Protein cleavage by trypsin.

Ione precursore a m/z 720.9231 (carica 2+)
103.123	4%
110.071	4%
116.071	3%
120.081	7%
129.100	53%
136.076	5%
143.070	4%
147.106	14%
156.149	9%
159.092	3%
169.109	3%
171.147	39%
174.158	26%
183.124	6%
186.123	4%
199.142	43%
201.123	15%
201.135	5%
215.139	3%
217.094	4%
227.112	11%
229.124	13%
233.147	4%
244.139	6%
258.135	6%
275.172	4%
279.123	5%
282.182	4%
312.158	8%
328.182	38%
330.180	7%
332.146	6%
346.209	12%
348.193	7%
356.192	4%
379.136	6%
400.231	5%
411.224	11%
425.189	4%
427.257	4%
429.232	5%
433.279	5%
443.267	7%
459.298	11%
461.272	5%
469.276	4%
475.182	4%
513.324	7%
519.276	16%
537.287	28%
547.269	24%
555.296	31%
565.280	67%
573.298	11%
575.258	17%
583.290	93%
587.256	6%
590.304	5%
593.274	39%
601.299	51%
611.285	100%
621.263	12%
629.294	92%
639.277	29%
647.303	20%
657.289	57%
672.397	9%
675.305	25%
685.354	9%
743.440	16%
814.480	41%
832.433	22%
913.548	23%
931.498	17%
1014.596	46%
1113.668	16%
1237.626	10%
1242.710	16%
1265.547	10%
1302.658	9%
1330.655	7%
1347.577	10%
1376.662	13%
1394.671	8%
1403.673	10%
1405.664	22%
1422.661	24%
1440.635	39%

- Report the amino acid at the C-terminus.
  Lysine, K.

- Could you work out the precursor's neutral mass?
  A neutral mass of 1439.832 Da follows from (m/z − 1.00728) × 2.

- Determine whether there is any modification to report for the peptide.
  No modification to report.

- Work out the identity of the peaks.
  y(2) +QK at 275.17; y(3) +A at 346.21; y(4) +L at 459.30; y(6) +NV at 672.40; y(7) +A at 743.44; y(8) +A at 814.48; y(9) +V at 913.55; y(10) +T at 1014.60; y(11) +V at 1113.67; y(12) +E at 1242.71; b(2) +VV at 199.14; b(3) +E at 328.18; b(4) +V at 427.26; a(2) at 171.15; internal-VAAN at 356.19; internal-VEVT at 429.23

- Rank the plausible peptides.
  VVEVTVAANVLAQK
How sure: near certain, 99%
Alternative assignments: none close

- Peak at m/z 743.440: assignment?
  Identity of m/z 743.440: y(7) - the last 7 residues (ANVLAQK), charge 1+.

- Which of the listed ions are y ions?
  y2, y3, y4, y6, y7, y8, y9, y10, y11 and y12.